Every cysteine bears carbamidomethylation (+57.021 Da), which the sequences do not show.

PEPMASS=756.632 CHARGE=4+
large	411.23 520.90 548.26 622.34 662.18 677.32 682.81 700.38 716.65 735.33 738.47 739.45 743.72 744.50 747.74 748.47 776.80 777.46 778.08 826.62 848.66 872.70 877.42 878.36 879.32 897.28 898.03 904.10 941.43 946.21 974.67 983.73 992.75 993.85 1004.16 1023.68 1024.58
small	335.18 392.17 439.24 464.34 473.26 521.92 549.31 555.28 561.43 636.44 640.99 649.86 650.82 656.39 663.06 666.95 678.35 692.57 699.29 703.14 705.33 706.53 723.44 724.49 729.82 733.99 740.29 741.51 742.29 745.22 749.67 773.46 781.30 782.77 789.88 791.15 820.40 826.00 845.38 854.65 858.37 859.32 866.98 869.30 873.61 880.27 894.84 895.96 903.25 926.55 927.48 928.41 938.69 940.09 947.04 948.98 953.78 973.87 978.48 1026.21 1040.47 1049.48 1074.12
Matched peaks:
  992.75 y20^2
  897.28 b26^3
  520.90 b9^2
  878.36 b25^3
  1023.68 b19^2
  677.32 y7
  548.26 y6
  877.42 y9
  678.35 y7+i
  335.18 y3
  973.87 b18^2
  927.48 b8
  978.48 y10
  1040.47 b9
  464.34 b8^2
  392.17 y4
  1074.12 b20^2
  938.69 b17^2
  928.41 b8+i
  473.26 y5-18
  549.31 y6+i
Proposed peptides:
  HYPANACLLPICSLHGAAVTTVEGVGSTK (0.99)
Mods: only the fixed ones
Formula: C131H211N37O41S2
Theoretical neutral mass: 3022.5005 Da
Observed mass: 3022.499 Da

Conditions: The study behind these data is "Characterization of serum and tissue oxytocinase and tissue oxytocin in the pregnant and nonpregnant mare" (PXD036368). Sample organism: Equus caballus. Digested with trypsin. Instrument: Orbitrap Fusion. Fragment m/z values are accurate only to about 0.5.